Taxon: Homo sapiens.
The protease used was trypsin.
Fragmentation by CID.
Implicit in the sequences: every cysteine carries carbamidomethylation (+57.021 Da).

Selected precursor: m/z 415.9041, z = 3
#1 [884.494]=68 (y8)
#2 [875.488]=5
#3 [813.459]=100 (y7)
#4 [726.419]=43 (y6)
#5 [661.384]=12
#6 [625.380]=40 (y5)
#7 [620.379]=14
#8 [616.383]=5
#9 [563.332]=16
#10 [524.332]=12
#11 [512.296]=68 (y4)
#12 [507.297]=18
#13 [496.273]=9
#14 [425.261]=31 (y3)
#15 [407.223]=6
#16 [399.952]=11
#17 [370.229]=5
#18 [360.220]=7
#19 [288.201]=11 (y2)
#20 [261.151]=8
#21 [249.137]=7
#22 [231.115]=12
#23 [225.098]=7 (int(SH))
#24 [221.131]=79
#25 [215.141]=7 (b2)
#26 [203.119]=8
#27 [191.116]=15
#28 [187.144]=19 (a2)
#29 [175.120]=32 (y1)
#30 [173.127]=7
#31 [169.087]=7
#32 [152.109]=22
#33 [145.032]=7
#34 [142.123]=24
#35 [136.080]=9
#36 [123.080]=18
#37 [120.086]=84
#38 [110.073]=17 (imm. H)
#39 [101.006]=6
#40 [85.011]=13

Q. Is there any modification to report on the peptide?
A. No.

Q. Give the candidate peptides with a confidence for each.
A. LTFASTLSHLR
Probability: 0.99
Alternatives: nothing close

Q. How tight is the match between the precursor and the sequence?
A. The calculated m/z is 415.9032, so the error is +2.2 ppm.